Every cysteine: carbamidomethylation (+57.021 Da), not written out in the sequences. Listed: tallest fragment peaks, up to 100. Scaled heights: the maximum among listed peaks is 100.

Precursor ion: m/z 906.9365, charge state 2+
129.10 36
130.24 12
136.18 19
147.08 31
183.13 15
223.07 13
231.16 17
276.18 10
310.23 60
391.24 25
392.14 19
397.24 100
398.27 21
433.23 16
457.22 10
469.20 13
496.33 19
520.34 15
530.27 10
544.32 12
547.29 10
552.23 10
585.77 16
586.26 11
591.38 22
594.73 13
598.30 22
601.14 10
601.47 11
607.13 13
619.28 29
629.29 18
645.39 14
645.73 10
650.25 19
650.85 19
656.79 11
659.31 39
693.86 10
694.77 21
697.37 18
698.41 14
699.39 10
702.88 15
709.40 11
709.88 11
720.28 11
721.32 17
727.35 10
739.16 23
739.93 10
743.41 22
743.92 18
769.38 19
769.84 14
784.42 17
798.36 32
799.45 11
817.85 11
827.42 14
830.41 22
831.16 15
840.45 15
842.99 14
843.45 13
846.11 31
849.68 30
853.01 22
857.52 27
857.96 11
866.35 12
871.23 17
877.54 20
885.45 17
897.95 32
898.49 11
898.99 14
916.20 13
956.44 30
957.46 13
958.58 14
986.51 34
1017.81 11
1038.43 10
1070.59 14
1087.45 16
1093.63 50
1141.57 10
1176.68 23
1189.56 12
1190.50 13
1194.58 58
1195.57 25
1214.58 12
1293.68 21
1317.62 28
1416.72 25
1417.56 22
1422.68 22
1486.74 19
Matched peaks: 147.08 [y1], 310.23 [y2], 397.24 [y3], 496.33 [y4], 827.42 [y7], 956.44 [y8], 1093.63 [y9], 547.29 [y9^2], 1194.58 [y10], 1293.68 [y11], 1422.68 [y12], 769.38 [y13^2], 842.99 [y14^2], 276.18 [b2], 391.24 [b3], 520.34 [b4], 619.28 [b5], 720.28 [b6], 857.52 [b7], 986.51 [b8], 1087.45 [b9], 1317.62 [b11], 659.31 [b11^2], 1416.72 [b12], 129.10 [y1-H2O], 709.40 [y6-NH3], 840.45 [b7-NH3], 1486.74 [b13-NH3], 591.38 [a5], 897.95 [prec-H2O^2], 136.18 [Y immonium], 398.27 [y3+i], 957.46 [y8+i], 1195.57 [y10+i], 1417.56 [b12+i]
Top candidate: KFDEVTHETTEVSYK
How sure: 99%
Alternatives: none in contention
Mods: none
Monoisotopic mass: 1811.8578 Da
Precursor mass error: +0.4 ppm
Explained intensity: 49%
Bonds covered: 13 of 14
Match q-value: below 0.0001
Taxon: Trichodesmium erythraeum
Measured neutral mass: 1811.858 Da

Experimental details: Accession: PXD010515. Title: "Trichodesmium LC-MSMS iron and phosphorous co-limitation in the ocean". In terms of species, the sample is from Trichodesmium erythraeum IMS101. Experimental condition: strain: IMS101. Proteolysis: trypsin. Source instrument: Orbitrap Fusion. Expect fragment mass errors of up to 0.5 m/z.